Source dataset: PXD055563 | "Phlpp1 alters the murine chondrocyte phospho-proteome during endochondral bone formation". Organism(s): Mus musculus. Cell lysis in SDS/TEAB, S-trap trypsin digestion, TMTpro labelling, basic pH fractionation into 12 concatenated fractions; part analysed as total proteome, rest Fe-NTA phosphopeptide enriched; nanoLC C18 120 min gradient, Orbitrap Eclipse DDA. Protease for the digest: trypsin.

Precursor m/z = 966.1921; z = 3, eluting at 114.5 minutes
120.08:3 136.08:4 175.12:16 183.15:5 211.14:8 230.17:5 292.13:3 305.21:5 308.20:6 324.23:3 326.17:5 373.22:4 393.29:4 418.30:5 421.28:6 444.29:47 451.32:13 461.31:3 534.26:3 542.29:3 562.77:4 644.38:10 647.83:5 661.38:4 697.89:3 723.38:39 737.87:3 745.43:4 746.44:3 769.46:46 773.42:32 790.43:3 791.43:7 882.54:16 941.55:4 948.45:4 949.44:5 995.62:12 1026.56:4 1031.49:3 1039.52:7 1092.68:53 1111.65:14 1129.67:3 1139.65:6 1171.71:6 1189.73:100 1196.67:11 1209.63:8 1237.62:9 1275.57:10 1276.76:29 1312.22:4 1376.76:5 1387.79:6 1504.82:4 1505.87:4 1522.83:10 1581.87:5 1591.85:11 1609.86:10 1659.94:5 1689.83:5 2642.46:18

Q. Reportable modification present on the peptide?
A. Modified: yes (a TMTpro tag on the N-terminus and phosphorylation on S3).

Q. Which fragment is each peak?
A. y1 +R (175.12); y4 +LGV (444.29); y7 +PLD (769.46); y8 +L (882.54); y9 +L (995.62); y10 +P (1092.68); y11 +P (1189.73); y12 +S (1276.76); y14 +TQ (1505.87); y16 +GP (1659.94); b1 +[TMTpro]-R (461.31); b6++ (534.26); b7++ +G (562.77); b8 +L (1237.62); b9++ +G (647.83); y5-NH3 (542.29); y11-H2O (1171.71); y13-NH3 (1387.79); y23-H2O++ (1209.63); b3-H3PO4 (644.38); b4-H3PO4 (773.42); b7-H3PO4 (1026.56); b8-H3PO4 (1139.65); b9-H3PO4 (1196.67); b11-H3PO4++ (697.89); b11-H2O++ (737.87); b12-H3PO4 (1522.83); b13-H3PO4 (1609.86); b13-H2O (1689.83); int. PL-CO (183.15); int. PL (211.14); int. PPL (308.20); int. PLL (324.23); int. EPV (326.17); int. PPLL (421.28); intact tag (305.21)

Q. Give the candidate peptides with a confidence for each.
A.
1. [TMTpro]-RNS[Phospho]EPVGLGPTQSPPLLPLDLGVR [very strong]

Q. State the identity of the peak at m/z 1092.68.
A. At m/z 1092.68: y10, corresponding to the last 10 residues (PLLPLDLGVR), charge 1+.